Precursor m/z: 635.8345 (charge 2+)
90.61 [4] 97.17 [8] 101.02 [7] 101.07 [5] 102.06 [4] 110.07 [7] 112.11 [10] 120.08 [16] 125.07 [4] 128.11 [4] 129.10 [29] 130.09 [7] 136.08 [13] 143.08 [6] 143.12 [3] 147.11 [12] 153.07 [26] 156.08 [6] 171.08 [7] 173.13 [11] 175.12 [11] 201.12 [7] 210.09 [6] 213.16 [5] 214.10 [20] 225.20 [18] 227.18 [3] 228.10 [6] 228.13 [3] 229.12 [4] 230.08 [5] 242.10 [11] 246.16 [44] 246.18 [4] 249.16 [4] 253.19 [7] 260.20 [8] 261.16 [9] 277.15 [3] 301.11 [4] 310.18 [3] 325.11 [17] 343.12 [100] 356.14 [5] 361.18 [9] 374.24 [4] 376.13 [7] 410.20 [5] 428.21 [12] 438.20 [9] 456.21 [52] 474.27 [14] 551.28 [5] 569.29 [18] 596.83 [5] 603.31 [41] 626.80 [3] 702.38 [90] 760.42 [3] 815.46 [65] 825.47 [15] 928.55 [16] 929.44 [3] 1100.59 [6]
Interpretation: [Acetyl]-AGGDLLVELDAR (confidence 60%)
Observed mass: 1269.654 Da
Assignments: 102.06 [immonium E] | 143.08 [a2] | 153.07 [b2-H2O] | 171.08 [b2] | 175.12 [y1] | 201.12 [int DL-CO] | 210.09 [b3-H2O] | 213.16 [int LV] | 227.18 [int LL] | 228.10 [b3] | 229.12 [int DL] | 230.08 [int GGD] | 246.16 [y2] | 325.11 [b4-H2O] | 343.12 [b4] | 361.18 [y3] | 428.21 [a5] | 438.20 [b5-H2O] | 456.21 [b5] | 474.27 [y4] | 551.28 [b6-H2O] | 569.29 [b6] | 603.31 [y5] | 702.38 [y6] | 815.46 [y7] | 928.55 [y8] | 1100.59 [y10]

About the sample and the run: Derived from Drosophila melanogaster. Peptides were generated by digestion with trypsin. Fragmentation: HCD; instrument: Q Exactive Plus.